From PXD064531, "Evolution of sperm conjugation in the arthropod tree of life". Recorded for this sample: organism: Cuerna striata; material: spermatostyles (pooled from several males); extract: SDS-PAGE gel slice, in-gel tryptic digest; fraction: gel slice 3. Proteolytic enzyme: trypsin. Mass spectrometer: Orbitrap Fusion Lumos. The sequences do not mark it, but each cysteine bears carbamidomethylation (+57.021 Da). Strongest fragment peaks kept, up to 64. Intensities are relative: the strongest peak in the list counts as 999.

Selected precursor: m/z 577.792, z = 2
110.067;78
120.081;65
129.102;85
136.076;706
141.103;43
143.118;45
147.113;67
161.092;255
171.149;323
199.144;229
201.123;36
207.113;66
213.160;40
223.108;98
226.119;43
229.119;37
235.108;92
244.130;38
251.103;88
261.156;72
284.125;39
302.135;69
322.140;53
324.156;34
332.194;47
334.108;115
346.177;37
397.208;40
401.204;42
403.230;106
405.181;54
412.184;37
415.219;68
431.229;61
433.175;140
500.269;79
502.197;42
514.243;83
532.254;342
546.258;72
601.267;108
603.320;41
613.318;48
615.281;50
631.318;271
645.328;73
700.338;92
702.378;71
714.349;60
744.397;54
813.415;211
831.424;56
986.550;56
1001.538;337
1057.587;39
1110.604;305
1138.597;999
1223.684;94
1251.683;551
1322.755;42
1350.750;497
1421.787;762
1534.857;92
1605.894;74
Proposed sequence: VVMSDVLSYAA (99%)
PTMs: none; Elemental formula: C51H83N11O17S; Monoisotopic mass: 1153.5689 Da; Share of listed intensity explained: 29%; Protein match: Cytosol aminopeptidase domain-containing protein (g.27273, A0A1B6GLC1); Position in protein: 281-291; Precursor neutral mass: 1153.569 Da; Order not fixed by the main ion series: M3-V6
Annotated peaks: [(136.076, "immonium Y"), (171.149, "a2+"), (631.318, "b6+"), (161.092, "y2+"), (199.144, "b2+"), (813.415, "b8-H2O+"), (433.175, "int. VMSD"), (334.108, "int. MSD"), (302.135, "int. SDV"), (415.219, "int. SDVL"), (831.424, "b8+"), (744.397, "b7+"), (322.140, "int. SYA"), (603.320, "a6+"), (284.125, "int. SDV-H2O"), (324.156, "y3+")]